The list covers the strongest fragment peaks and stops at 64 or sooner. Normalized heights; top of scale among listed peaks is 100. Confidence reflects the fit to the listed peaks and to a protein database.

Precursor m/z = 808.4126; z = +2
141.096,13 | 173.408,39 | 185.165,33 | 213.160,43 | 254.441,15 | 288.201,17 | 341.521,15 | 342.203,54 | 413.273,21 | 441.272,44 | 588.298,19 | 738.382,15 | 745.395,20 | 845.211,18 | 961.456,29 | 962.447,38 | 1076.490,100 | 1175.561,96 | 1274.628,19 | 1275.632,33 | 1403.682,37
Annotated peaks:
185.17	a2
213.16	b2
288.20	y2
342.20	b3
441.27	b4
962.45	y8
1076.49	y9
1175.56	y10
1274.63	y11
1403.68	y12
Putative peptide: IVEVVNSEEVDN[+0.9840]LR
ID confidence: 0.50
Alternative assignments: IVEVVN[+0.9840]SEEVDNLR (0.30); none of these (0.20)
Too few site-determining ions to place the modification firmly.
Observed mass: 1614.811 Da

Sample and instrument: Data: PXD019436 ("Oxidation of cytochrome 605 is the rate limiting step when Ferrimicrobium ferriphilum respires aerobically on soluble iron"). Sample: Ferrimicrobium acidiphilum DSM 19497. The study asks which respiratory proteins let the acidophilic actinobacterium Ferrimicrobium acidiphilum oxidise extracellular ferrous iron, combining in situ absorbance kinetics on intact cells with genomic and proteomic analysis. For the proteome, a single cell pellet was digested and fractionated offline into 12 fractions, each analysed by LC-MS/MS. The sample: strain: DSM 19497; material: cells. Protease: trypsin. Run on Orbitrap Fusion, fragmented with HCD.